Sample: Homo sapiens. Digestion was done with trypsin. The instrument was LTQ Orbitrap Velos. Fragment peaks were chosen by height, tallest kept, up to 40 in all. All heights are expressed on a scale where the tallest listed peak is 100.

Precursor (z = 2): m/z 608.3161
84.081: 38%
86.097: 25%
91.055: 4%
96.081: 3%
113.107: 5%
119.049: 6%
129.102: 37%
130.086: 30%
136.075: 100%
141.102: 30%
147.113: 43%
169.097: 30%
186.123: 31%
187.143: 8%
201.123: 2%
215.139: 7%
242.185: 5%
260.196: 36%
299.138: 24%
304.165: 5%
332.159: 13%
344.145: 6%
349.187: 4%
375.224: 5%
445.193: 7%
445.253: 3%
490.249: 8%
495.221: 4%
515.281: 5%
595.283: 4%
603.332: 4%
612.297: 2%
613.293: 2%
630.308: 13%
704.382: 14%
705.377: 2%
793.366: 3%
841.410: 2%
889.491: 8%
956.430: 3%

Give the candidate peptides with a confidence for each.
YYK(cam)TIDDLK
Match confidence: fairly confident

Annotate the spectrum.
Imm-Y = 136.075, y1 = 147.113, Imm-K-NH3 = 84.081, y1-H2O = 129.102, y2 = 260.196, y1-NH3 = 130.086, Imm-L/I = 86.097, a2 = 299.138, y6 = 704.382, internal-TI-CO = 187.143, y7 = 889.491, y4 = 490.249, internal-TI = 215.139, internal-TIDD = 445.193, internal-IDD = 344.145, y2-H2O = 242.185, internal-K(cam)TID = 515.281, y3 = 375.224, y5 = 603.332, internal-YK(cam) = 349.187, b3-NH3 = 495.221, b4-H2O = 595.283, b7 = 956.430, y7 2+ = 445.253, b4 = 613.293, b6 = 841.410

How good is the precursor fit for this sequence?
The calculated m/z equals 608.3164; accordingly, the error equals -0.5 ppm.

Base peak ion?
That's Imm-Y at m/z 136.075, in other words the immonium ion of tyrosine.